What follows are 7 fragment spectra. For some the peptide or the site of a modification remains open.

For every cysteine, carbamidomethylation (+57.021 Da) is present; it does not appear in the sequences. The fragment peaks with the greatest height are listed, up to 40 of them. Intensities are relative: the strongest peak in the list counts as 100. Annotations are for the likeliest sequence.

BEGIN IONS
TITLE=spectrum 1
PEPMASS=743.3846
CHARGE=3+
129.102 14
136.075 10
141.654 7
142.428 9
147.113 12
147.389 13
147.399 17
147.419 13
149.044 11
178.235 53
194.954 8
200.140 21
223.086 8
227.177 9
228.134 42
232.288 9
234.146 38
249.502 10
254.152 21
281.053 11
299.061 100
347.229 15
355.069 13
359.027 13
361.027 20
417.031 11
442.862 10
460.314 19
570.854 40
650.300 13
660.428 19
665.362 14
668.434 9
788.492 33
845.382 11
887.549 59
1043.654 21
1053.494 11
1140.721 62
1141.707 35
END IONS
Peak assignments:
m/z 147.113: y1
m/z 234.146: y2
m/z 347.229: y3
m/z 460.314: y4
m/z 660.428: y6
m/z 788.492: y7
m/z 887.549: y8
m/z 1043.654: y10
m/z 1140.721: y11
m/z 570.854: y11 2+
m/z 228.134: b2
m/z 129.102: y1-H2O
m/z 200.140: a2
m/z 227.177: internal-II
m/z 254.152: internal-PGV
Proposed peptides: {"NLNSETDANEPGVVQTVIISK": "99%"}
Mods: none
Molecular formula: C94H158N26O36
Backbone bonds with an ion: 10 of 20
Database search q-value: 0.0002
Source protein: Uncharacterized protein LOC113495061 isoform X1 (LOC113495061, A0A7E5VME9)
Precursor neutral mass: 2227.132 Da

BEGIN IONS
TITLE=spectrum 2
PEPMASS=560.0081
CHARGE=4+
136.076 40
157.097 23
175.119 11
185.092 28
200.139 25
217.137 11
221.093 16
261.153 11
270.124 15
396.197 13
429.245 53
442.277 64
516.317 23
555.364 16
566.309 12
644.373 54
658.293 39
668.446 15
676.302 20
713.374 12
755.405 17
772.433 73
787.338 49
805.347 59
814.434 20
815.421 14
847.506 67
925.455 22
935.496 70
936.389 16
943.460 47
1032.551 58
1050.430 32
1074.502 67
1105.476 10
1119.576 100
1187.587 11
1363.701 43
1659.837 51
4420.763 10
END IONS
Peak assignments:
m/z 261.153: y2
m/z 429.245: y4
m/z 566.309: y5
m/z 713.374: y6
m/z 943.460: y8
m/z 1074.502: y9
m/z 1187.587: y10
m/z 676.302: b5
m/z 805.347: b6
m/z 936.389: b7
m/z 1050.430: b8
m/z 925.455: y8-H2O
m/z 396.197: b3-H2O
m/z 658.293: b5-H2O
m/z 787.338: b6-H2O
Proposed peptides: {"EQRFDEMNIMETFHPANK": "99%"}
Mods: none
Molecular formula: C96H145N27O31S2
Backbone bonds with an ion: 10 of 17
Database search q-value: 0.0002
Precursor neutral mass: 2236.003 Da

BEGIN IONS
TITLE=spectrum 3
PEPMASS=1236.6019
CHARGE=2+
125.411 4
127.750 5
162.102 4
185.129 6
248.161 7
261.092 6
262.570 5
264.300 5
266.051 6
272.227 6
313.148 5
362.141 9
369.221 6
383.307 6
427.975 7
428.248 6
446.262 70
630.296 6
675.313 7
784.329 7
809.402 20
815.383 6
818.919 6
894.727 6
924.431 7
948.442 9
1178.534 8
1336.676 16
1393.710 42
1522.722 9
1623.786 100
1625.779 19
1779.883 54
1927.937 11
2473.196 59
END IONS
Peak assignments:
m/z 248.161: y2
m/z 446.262: y4
m/z 809.402: y7
m/z 924.431: y8
m/z 1336.676: y13
m/z 1393.710: y14
m/z 1623.786: y16
m/z 1779.883: y18
m/z 185.129: b2
m/z 428.248: y4-H2O
m/z 675.313: b6-H2O
m/z 261.092: internal-ME
m/z 362.141: internal-MET
Proposed peptides: {"LAMETFGVTEGGGGKLDSFEPTTK": "90%"}
Mods: none
Molecular formula: C108H170N26O38S
Backbone bonds with an ion: 9 of 23
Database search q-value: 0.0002
Source protein: Eukaryotic translation initiation factor 3 subunit J (LOC113505388, A0A7E5WTG1)
Precursor neutral mass: 2471.189 Da

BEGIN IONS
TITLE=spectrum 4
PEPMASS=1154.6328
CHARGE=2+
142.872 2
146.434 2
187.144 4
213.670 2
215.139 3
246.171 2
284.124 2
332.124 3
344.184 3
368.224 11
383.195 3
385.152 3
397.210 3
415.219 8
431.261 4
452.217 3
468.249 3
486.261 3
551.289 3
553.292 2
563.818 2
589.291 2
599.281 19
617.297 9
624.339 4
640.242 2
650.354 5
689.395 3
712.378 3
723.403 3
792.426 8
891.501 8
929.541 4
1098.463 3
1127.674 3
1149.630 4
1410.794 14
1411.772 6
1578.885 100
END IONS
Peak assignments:
m/z 431.261: y4
m/z 929.541: y10
m/z 1127.674: y12
m/z 1410.794: y15
m/z 1578.885: y17
m/z 215.139: b2
m/z 344.184: b3
m/z 415.219: b4
m/z 617.297: b6
m/z 397.210: b4-H2O
m/z 599.281: b6-H2O
m/z 187.144: a2
m/z 284.124: internal-PAD
m/z 383.195: internal-PADV
m/z 452.217: internal-PAPAD
Proposed peptides: {"TLEAMALPAPADVVAAVSAVLGNK": "90%"}
Mods: none
Molecular formula: C102H174N26O32S
Backbone bonds with an ion: 9 of 23
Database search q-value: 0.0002
Source protein: Pyruvate dehydrogenase E1 component subunit beta (LOC113496524, A0A7E5VTA1)
Precursor neutral mass: 2307.251 Da

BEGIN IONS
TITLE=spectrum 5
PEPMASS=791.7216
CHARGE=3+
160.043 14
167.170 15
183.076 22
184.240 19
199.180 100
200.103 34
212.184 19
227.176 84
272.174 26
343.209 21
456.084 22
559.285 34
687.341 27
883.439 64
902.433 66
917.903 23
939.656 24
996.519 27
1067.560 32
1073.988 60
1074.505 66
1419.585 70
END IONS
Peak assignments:
m/z 272.174: y2
m/z 343.209: y3
m/z 559.285: y5
m/z 687.341: y6
m/z 902.433: y8
m/z 1419.585: y13
m/z 917.903: y17 2+
m/z 1073.988: y20 2+
m/z 227.176: b2
m/z 199.180: a2
m/z 200.103: internal-AQ
Proposed peptides: {"ILAQLETGKGDDETSQQSEAPR": "90%"}
Mods: none
Molecular formula: C97H161N29O40
Backbone bonds with an ion: 8 of 21
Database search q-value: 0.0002
Source protein: U5 small nuclear ribonucleoprotein 200 kDa helicase (LOC113505650, A0A7E5WTU0)
Precursor neutral mass: 2372.143 Da

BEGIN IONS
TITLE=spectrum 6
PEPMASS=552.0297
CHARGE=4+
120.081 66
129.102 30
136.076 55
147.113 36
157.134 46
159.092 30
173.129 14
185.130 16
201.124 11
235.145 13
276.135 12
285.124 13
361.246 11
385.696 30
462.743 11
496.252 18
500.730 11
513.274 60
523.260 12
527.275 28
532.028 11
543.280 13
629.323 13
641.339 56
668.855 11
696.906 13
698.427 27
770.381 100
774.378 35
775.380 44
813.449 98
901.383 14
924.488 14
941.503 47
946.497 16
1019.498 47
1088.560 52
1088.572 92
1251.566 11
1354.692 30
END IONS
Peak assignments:
m/z 147.113: y1
m/z 361.246: y3
m/z 698.427: y6
m/z 813.449: y7
m/z 941.503: y8
m/z 1088.572: y9
m/z 513.274: b4
m/z 641.339: b5
m/z 770.381: b6
m/z 385.696: b6 2+
m/z 129.102: y1-H2O
m/z 924.488: y8-NH3
m/z 462.743: y8-NH3 2+
m/z 774.378: y13-NH3 2+
m/z 496.252: b4-NH3
m/z 500.730: b8-H2O 2+
m/z 173.129: internal-TV-CO
m/z 201.124: internal-TV
m/z 276.135: internal-FQ
m/z 120.081: imm F
Proposed peptides: {"QRLDQEM[Oxidation]TVFQDSLHTLK": "99%"}
Mods: oxidation on M7
Molecular formula: C94H153N27O32S
Backbone bonds with an ion: 9 of 17
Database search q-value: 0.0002
Source protein: Prefoldin subunit 5-like (LOC113507712, A0A7E5X235)
Precursor neutral mass: 2204.090 Da

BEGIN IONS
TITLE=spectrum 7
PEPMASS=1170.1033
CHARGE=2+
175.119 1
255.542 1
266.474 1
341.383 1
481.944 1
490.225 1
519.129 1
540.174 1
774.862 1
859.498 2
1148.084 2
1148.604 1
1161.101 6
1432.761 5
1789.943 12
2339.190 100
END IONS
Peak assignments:
m/z 175.119: y1
m/z 859.498: y8
m/z 1432.761: y13
m/z 1789.943: y16
m/z 1161.101: precursor-H2O 2+
m/z 2339.190: precursor
Proposed peptides: {"YISADNSRPSFLEITGIATQR": "60%"}
Precursor neutral mass: 2338.192 Da

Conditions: Organisms in this study: Spodoptera frugiperda and Trichoplusia ni. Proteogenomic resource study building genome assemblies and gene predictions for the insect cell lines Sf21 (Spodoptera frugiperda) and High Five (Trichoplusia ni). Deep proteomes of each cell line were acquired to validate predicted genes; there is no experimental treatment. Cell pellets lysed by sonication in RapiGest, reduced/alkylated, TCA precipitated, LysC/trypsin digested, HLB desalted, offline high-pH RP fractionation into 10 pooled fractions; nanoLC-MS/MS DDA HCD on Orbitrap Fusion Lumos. For digestion, trypsin was used. Fragment peaks have been charge-reduced to 1+ wherever their charge could be determined.